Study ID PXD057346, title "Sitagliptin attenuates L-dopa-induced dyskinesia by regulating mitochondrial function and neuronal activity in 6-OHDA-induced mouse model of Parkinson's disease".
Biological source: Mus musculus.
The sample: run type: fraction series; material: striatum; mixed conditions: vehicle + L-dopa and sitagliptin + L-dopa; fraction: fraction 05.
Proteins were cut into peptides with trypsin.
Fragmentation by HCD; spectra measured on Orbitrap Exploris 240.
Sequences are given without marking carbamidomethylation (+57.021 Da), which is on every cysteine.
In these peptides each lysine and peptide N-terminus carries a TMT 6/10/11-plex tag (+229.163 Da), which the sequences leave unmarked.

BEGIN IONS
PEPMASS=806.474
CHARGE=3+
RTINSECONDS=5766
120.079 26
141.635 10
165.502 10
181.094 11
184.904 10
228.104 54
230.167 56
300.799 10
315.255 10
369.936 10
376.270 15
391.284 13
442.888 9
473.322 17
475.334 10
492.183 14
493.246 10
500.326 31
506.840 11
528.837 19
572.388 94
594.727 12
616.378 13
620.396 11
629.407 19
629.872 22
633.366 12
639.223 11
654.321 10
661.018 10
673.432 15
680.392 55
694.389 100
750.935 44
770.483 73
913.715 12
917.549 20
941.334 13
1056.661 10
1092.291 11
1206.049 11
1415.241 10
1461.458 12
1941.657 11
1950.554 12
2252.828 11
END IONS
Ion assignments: 475.334 y2+, 572.388 y3+, 673.432 y4+, 770.483 y5+, 917.549 y6+, 500.326 b5++, 1056.661 b6+, 528.837 b6++, 629.872 b7++, 694.389 b8++, 750.935 b9++, 315.255 a1+, 120.079 imm(F), 230.167 whole tag
Interpretation: IGKLEGW(ox)ELFPTPKV
Confidence: 90%
Not ruled out: -
Modified residues: oxidation on W7 | Chemical formula: C107[13C]12H188N21[15N]3O28 | Calculated monoisotopic mass: 2416.4339 Da | Bonds covered: 9 of 14 | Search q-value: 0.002 | From protein: NADH dehydrogenase [ubiquinone] 1 alpha subcomplex subunit 11 (Ndufa11, Q9D8B4) | Position in protein: 127-141 | Protein's organism: Mus musculus | Neutral mass: 2416.400 Da | Stretches of unproven order: I1-E5, K14-V15